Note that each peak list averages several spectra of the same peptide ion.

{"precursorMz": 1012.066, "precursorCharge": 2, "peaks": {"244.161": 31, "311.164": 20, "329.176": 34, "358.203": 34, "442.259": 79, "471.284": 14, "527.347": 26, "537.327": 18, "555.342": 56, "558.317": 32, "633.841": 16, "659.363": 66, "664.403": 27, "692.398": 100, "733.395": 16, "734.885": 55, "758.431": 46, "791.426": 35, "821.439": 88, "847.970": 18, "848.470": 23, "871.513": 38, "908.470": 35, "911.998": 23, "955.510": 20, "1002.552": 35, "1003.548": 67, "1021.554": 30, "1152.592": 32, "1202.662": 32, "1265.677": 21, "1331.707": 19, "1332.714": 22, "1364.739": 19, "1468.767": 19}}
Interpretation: ISQLLHESLMLVTSLNPK (99%)
PTMs: none
Elemental formula: C90H155N23O27S
Calculated mass: 2022.1183 Da
Backbone bonds with an ion: 16 of 17
Identified fragments:
m/z 244.161: y2
m/z 358.203: y3
m/z 471.284: y4
m/z 558.317: y5
m/z 659.363: y6
m/z 758.431: y7
m/z 871.513: y8
m/z 1002.552: y9
m/z 1202.662: y11
m/z 1331.707: y12
m/z 1468.767: y13
m/z 734.885: y13²⁺
m/z 791.426: y14²⁺
m/z 847.970: y15²⁺
m/z 911.998: y16²⁺
m/z 955.510: y17²⁺
m/z 329.176: b3
m/z 442.259: b4
m/z 555.342: b5
m/z 692.398: b6
m/z 821.439: b7
m/z 908.470: b8
m/z 1021.554: b9
m/z 1152.592: b10
m/z 1265.677: b11
m/z 1364.739: b12
m/z 733.395: b13²⁺
m/z 311.164: b3-H2O
m/z 537.327: b5-H2O
m/z 527.347: a5
m/z 664.403: a6
m/z 1003.548: precursor-NH3²⁺
m/z 848.470: y15²⁺ iso1
m/z 1332.714: y12 iso1

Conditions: Taxonomy: Zea mays. The experiment used CID for fragmentation.